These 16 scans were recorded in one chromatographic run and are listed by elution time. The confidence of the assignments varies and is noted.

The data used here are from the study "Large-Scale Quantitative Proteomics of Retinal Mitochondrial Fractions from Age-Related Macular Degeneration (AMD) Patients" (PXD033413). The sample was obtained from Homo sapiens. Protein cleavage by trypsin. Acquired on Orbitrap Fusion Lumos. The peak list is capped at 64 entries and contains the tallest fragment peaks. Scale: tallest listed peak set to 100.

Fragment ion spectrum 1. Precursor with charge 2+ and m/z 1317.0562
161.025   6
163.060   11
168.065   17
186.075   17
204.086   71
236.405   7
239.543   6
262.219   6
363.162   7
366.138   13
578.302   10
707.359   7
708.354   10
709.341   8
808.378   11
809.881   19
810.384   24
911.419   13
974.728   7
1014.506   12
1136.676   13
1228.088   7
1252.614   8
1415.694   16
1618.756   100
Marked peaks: y4 = 578.302, y5 +E = 707.359, b6 = 709.341, b3-H2O = 363.162, ox HexNAc-2H2O = 168.065, ox HexNAc-H2O = 186.075, ox HexNAc = 204.086, ox HexHexNAc = 366.138, Y0++ = 708.354, Y1++ = 809.881, Y2++ = 911.419, Y0 = 1415.694, Y1 = 1618.756, Y1++ 13C = 810.384
Proposed peptide: WGHN(HexNAc2Hex5)ITEFQQR selected as M+1
Conf.: 0.90
Not ruled out: none found

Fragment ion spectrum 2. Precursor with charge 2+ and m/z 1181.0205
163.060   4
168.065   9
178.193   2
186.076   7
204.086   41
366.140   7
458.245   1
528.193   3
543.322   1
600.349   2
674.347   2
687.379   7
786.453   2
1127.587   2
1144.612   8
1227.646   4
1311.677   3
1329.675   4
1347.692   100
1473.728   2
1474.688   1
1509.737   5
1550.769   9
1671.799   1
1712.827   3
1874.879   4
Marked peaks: y5 = 543.322, y6 +G = 600.349, y7 +S = 687.379, y8 +V = 786.453, b4 = 458.245, ox HexNAc-2H2O = 168.065, ox HexNAc-H2O = 186.076, ox HexNAc = 204.086, ox HexHexNAc = 366.140, ox Hex2HexNAc = 528.193, Y1++ = 674.347, Y0 = 1144.612, Y1 = 1347.692, Y2 = 1550.769, Y3 = 1712.827, Y4 = 1874.879
Proposed peptide: IMN(HexNAc2Hex5)VSGGPITR
Conf.: 0.90
Not ruled out: none found

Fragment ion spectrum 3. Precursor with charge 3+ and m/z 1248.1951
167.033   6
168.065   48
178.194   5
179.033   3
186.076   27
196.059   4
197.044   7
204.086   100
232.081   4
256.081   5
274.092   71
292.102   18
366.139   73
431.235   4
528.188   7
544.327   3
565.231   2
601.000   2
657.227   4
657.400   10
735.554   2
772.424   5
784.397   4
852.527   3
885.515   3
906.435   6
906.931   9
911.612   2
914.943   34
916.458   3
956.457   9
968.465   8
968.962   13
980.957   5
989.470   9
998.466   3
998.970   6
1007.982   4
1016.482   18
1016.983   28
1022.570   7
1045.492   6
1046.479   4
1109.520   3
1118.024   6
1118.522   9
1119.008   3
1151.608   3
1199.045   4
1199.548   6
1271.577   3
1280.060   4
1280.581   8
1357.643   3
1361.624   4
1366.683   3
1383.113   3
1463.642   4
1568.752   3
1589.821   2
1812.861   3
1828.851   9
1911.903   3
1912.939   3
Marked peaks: y3 +QQR = 431.235, y4 +L = 544.327, y5 +L = 657.400, y6 +D = 772.424, y7 +L = 885.515, y8 +H = 1022.570, y9 +E = 1151.608, y11 +SQ = 1366.683, y13++ +SN = 784.397, ox HexNAc-2H2O = 168.065, ox HexNAc-H2O = 186.076, ox HexNAc = 204.086, ox NeuAc-H2O = 274.092, ox NeuAc = 292.102, ox HexHexNAc = 366.139, ox Hex2HexNAc = 528.188, ox HexHexNAcNeuAc = 657.227, Y0++ = 914.943, Y1++ = 1016.482, Y2++ = 1118.024, Y3++ = 1199.045, Y4++ = 1280.060, Y1++ 13C = 1016.983, Y2++ 13C = 1118.522, Y3++ 13C = 1199.548
Proposed peptide: N(HexNAc4Hex5NeuAc1)FSNSQEHLDLLQQR
Conf.: 0.90
Not ruled out: none found

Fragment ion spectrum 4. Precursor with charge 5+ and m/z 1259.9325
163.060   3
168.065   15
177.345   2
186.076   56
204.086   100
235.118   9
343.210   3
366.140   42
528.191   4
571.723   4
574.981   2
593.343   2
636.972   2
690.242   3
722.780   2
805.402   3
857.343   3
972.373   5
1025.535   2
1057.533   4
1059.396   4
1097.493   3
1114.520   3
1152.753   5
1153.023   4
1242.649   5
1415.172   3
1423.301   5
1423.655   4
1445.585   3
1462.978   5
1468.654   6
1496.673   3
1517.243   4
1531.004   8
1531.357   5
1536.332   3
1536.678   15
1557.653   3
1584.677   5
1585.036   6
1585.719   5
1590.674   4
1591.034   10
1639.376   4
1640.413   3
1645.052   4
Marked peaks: nothing assigned
Proposed peptide: unassigned

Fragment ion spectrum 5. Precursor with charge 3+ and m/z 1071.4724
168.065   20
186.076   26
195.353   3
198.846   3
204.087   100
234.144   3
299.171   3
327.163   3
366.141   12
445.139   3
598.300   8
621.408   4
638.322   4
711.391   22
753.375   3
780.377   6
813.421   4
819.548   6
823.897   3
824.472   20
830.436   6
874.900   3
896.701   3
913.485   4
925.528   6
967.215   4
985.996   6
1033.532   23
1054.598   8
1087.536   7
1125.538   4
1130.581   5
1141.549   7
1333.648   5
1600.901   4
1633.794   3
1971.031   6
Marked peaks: nothing assigned
Proposed peptide: no reliable match

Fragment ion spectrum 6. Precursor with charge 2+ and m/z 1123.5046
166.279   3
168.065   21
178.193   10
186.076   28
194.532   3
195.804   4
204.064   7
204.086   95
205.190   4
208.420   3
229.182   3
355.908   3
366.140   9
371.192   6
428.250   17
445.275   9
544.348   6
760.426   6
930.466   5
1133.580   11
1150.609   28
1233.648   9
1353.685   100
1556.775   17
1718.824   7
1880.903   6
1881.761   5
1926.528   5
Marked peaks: y4 = 445.275, y5 +V = 544.348, y7 +SE = 760.426, y4-NH3 = 428.250, b8-NH3 = 930.466, ox HexNAc-2H2O = 168.065, ox HexNAc-H2O = 186.076, ox HexNAc = 204.086, ox HexHexNAc = 366.140, Y0 = 1150.609, Y1 = 1353.685, Y2 = 1556.775, Y3 = 1718.824, Y4 = 1880.903
Proposed peptide: YN(HexNAc3Hex3)LSEVLQGK
Conf.: 0.90
Not ruled out: none found

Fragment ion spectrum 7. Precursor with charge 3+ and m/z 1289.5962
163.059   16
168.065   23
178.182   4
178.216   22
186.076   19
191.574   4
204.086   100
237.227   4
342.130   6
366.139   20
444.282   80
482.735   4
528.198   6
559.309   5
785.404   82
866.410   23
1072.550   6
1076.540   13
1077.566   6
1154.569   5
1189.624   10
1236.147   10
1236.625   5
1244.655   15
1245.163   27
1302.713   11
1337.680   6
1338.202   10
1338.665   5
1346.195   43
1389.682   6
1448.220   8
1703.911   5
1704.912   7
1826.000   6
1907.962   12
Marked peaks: y4 = 444.282, y5 +D = 559.309, y7 +PE = 785.404, y10 +SSI = 1072.550, b9 = 866.410, b11 +PI = 1076.540, b12 +L = 1189.624, b13 +L = 1302.713, b17 = 1703.911, ox HexNAc-2H2O = 168.065, ox HexNAc-H2O = 186.076, ox HexNAc = 204.086, ox HexHexNAc = 366.139, ox Hex2HexNAc = 528.198, Y0++ = 1244.655, Y1++ = 1346.195, internal PED = 342.130, Y0++ 13C = 1245.163, b17 13C = 1704.912
Proposed peptide: GNVISSHGNPILLN(HexNAc2Hex6)SSIPEDPSIK
Conf.: 0.90
Not ruled out: none found

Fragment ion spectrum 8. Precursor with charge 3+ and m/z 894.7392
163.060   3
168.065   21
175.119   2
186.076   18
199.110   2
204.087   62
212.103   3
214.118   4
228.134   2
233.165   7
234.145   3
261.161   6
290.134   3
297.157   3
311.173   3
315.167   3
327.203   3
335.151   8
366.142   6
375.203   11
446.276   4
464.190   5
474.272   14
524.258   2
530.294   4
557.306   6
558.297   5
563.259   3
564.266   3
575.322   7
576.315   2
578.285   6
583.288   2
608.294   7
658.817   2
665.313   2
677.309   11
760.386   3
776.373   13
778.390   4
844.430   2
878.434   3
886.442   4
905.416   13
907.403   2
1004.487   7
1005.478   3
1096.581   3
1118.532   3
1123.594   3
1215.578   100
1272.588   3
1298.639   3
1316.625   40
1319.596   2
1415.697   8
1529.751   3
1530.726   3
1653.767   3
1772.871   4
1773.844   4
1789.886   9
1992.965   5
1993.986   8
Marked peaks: y1 +R = 175.119, y2 +C(cam) = 335.151, y3 +E = 464.190, y4 +V = 563.259, y5 +N = 677.309, y6 +V = 776.373, y7 +E = 905.416, y8 +V = 1004.487, y9 +N = 1118.532, y10 +P = 1215.578, y10++ = 608.294, y11 +T = 1316.625, y11++ = 658.817, y12 +V = 1415.697, y13 +N = 1529.751, b2 +FL = 261.161, b3 +N = 375.203, b4 +V = 474.272, b5 +T = 575.322, y11-H2O = 1298.639, b5-H2O = 557.306, b5-NH3 = 558.297, b10-NH3 = 1096.581, a2 = 233.165, a4 = 446.276, ox HexNAc-2H2O = 168.065, ox HexNAc-H2O = 186.076, ox HexNAc = 204.087, ox HexHexNAc = 366.142, Y0 = 1789.886, Y1 = 1992.965, internal TP = 199.110, internal PN = 212.103, internal NV = 214.118, internal LN = 228.134, internal NVT-H2O = 297.157, internal PNV = 311.173, internal NVT = 315.167, internal LNV = 327.203
Proposed peptide: FLN(HexNAc2Hex3)VTPNVEVNVEC(cam)R
Conf.: 0.90
Not ruled out: none found

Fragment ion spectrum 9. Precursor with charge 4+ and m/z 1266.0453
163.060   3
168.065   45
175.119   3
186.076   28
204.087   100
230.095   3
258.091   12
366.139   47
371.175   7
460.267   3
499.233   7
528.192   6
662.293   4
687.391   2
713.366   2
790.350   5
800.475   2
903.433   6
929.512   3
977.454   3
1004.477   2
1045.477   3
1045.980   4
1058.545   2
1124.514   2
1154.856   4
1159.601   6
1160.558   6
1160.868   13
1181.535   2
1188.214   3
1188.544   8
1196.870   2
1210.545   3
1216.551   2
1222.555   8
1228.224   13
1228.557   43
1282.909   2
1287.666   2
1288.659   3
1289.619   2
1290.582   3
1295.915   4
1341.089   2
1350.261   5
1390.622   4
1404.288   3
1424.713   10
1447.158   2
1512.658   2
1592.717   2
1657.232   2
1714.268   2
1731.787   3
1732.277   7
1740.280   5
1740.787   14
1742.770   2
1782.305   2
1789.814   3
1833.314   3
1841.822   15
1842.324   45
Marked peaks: nothing assigned
Proposed peptide: unidentified

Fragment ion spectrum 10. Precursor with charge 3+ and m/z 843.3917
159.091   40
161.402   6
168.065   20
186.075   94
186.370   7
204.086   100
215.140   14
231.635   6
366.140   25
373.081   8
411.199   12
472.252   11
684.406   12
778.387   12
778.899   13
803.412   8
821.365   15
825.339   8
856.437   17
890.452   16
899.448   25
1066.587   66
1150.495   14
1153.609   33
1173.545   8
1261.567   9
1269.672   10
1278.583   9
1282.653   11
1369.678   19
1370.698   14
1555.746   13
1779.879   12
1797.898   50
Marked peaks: y4 = 472.252, y6 +LV = 684.406, y8 +GD = 856.437, y10 +PL = 1066.587, y11 +S = 1153.609, y12 +E = 1282.653, y13 +S = 1369.678, y14 +W = 1555.746, y14++ = 778.387, b3-H2O = 411.199, a2 = 215.140, ox HexNAc-2H2O = 168.065, ox HexNAc-H2O = 186.075, ox HexNAc = 204.086, ox HexHexNAc = 366.140, Y0++ = 899.448, Y0 = 1797.898, immonium W = 159.091
Proposed peptide: ELWSESPLGDLVSTHK with O-linked sugar of composition HexNAc2Hex2 (+730.264 Da) (unlocalised)
Conf.: 0.90
Not ruled out: none found

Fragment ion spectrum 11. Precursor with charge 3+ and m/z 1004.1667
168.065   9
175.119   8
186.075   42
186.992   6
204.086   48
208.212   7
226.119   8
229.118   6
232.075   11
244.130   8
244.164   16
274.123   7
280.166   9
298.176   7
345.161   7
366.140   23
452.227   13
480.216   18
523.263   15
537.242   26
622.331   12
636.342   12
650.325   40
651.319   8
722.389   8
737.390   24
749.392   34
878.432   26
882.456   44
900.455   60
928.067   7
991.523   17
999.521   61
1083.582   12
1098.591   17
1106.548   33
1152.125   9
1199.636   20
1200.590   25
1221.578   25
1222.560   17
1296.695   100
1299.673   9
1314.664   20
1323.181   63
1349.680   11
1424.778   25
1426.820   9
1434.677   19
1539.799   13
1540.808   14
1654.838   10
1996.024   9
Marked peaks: y1 +R = 175.119, y4 +SNF = 523.263, y5 +I = 636.342, y6 +T = 737.390, y7 +Y = 900.455, y8 +V = 999.521, y9 +V = 1098.591, y10 +T = 1199.636, y11 +P = 1296.695, y12 +K = 1424.778, y13 +D = 1539.799, y14 +D = 1654.838, y17 +VEL = 1996.024, y19++ +GL = 1083.582, b2 +VE = 229.118, b4 +NH = 480.216, b5 +G = 537.242, b6 +L = 650.325, b7 +V = 749.392, b8 +E = 878.432, b9 +L = 991.523, b10 +D = 1106.548, b11 +D = 1221.578, b12 +K = 1349.680, y7-H2O = 882.456, y21-NH3++ = 1200.590, a4 = 452.227, a6 = 622.331, ox HexNAc-2H2O = 168.065, ox HexNAc-H2O = 186.075, ox HexNAc = 204.086, ox HexHexNAc = 366.140, Y0++ = 1323.181, internal DK = 244.130, internal PTV-H2O = 280.166, internal PTV = 298.176, y13 13C = 1540.808
Proposed peptide: VENHGLVELDDKPTVVYTISNFR and O-linked sugar of composition HexNAc1Hex1 (+365.132 Da), position not fixed by the fragments
Conf.: 0.90
Not ruled out: none found

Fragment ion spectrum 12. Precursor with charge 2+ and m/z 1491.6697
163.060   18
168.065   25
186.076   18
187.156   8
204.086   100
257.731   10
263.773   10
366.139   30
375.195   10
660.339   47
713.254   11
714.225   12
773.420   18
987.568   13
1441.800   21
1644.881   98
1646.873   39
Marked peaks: y6 = 660.339, y7 +I = 773.420, y9 +TI = 987.568, ox HexNAc-2H2O = 168.065, ox HexNAc-H2O = 186.076, ox HexNAc = 204.086, ox HexHexNAc = 366.139, Y0 = 1441.800, Y1 = 1644.881
Proposed peptide: LNN(HexNAc2Hex7)ITIIGPLDMK
Conf.: 0.90
Not ruled out: none found

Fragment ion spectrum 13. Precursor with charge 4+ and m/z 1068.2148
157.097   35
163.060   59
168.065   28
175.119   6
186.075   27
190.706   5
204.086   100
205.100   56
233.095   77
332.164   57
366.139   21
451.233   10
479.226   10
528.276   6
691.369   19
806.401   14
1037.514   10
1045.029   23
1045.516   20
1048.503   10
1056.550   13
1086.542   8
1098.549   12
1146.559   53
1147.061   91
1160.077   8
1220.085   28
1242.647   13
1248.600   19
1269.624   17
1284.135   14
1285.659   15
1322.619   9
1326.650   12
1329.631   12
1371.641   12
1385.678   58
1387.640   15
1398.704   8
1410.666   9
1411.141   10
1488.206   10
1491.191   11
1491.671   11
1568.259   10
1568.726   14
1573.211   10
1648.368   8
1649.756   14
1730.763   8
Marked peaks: y1 +R = 175.119, y6 = 691.369, y9 +HID = 1056.550, y11 +SV = 1242.647, y18++ = 1045.029, b2 +TM = 233.095, b3 +V = 332.164, b4 +F = 479.226, b7 +PVM = 806.401, y8-H2O++ = 451.233, a2 = 205.100, ox HexNAc-2H2O = 168.065, ox HexNAc-H2O = 186.075, ox HexNAc = 204.086, ox HexHexNAc = 366.139, Y0++ = 1284.135, Y1++ = 1385.678, Y3++ = 1568.259
Proposed peptide: TMVFPVMYLN(HexNAc2Hex8)ESVHIDKETASR
Conf.: 0.90
Not ruled out: none found

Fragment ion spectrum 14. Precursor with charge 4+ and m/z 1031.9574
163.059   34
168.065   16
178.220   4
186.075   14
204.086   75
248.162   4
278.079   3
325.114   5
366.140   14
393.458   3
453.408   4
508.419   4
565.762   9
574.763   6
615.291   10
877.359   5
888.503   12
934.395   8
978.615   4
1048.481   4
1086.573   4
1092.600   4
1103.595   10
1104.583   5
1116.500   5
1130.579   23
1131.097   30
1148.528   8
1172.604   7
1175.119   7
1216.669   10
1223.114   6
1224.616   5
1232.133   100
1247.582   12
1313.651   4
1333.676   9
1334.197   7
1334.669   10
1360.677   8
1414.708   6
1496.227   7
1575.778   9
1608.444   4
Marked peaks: y2 +TK = 248.162, b7 = 877.359, b8 +G = 934.395, b10 +IT = 1148.528, b10++ = 574.763, b11 +V = 1247.582, b12 +I = 1360.677, b14 +SQ = 1575.778, b10-H2O++ = 565.762, b11-H2O++ = 615.291, ox HexNAc-2H2O = 168.065, ox HexNAc-H2O = 186.075, ox HexNAc = 204.086, ox HexHexNAc = 366.140, Y0++ = 1130.579, Y1++ = 1232.133, Y2++ = 1333.676, Y3++ = 1414.708
Proposed peptide: DRSPEEYGITVISQPLN(HexNAc2Hex9)LTK
Conf.: 0.90
Not ruled out: none found

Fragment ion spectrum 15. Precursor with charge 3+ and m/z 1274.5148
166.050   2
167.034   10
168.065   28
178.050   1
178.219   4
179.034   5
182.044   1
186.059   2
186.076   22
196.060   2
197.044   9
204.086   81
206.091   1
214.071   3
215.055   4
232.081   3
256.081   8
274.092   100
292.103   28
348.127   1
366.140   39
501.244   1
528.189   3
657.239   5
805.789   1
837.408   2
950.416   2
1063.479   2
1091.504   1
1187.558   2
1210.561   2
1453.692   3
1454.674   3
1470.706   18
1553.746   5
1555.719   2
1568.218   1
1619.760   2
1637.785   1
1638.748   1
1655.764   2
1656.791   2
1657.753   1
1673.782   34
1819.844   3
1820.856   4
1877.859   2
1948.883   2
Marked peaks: y7 = 837.408, b9 = 950.416, b10 +L = 1063.479, b11 +F = 1210.561, ox HexNAc-2H2O = 168.065, ox HexNAc-H2O = 186.076, ox HexNAc = 204.086, ox NeuAc-H2O = 274.092, ox NeuAc = 292.103, ox HexHexNAc = 366.140, ox Hex2HexNAc = 528.189, ox HexHexNAcNeuAc = 657.239, Y0 = 1470.706, Y1 = 1673.782, Y1+Fuc = 1819.844, Y1+Fuc 13C = 1820.856
Proposed peptide: VANMAFSNDLFN(HexNAc4Hex5Fuc1NeuAc2)K
Conf.: 0.90
Not ruled out: none found

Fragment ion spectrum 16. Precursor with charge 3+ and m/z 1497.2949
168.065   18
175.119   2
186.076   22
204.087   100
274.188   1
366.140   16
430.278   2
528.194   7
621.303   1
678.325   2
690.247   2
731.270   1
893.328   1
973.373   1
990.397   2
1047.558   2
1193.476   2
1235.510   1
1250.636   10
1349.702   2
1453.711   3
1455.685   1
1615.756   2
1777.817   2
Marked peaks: nothing assigned
Proposed peptide: none found